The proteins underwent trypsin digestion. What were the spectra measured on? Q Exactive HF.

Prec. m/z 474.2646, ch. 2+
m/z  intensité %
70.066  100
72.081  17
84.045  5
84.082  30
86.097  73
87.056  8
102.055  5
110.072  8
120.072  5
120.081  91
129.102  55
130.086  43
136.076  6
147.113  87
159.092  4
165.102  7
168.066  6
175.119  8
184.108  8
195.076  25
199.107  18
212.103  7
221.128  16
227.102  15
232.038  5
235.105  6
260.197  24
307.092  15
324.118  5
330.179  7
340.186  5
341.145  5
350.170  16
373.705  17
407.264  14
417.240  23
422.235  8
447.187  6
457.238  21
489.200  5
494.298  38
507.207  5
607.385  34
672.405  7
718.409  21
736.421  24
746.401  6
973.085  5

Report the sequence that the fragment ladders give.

Precursor m/z = 474.2646, charge = 2+, neutral mass = 946.515 Da.

y series from the C-terminal end, starting value H2O + H+ (19.018):
y1 147.113: +128.095 = K
y2 260.197: +113.084 = L/I
y3 407.264: +147.067 = F
y4 494.298: +87.034 = S
y5 607.385: +113.087 = L/I
y6 736.421: +129.036 = E
What is left from the last y ion to MH+: 211.10 = a gap, perhaps N + P

b series from the N-terminal end, starting value H+ (1.007):
b2 212.103: +211.096 = a gap, perhaps N + P
b3 341.145: +129.042 = E

Result: [211.096 Da]ELSFLK, incomplete where a mass is shown. L stands for leucine or isoleucine, which have the same mass.

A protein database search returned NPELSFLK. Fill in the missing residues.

211.096 = NP (calculated 211.096)
Calculated mass 946.512 Da; observed 946.515 Da.

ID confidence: 99%
Peak identities: 70.07 = Imm-P, 120.08 = Imm-F, 147.11 = y1, 86.10 = Imm-L/I, 129.10 = y1-18, 130.09 = y1-17, 494.30 = y4, 607.39 = y5, 84.08 = Imm-K-17, 195.08 = b2-17, 260.20 = y2, 736.42 = y6, 417.24 = y7^2, 718.41 = y6-18, 199.11 = PE-28 internal, 227.10 = PE internal, 407.26 = y3, 87.06 = a1, 184.11 = a2, 212.10 = b2, 235.11 = SF internal, 102.06 = Imm-E, 84.05 = Imm-E-18, 341.15 = b3, 324.12 = b3-17, 340.19 = PEL internal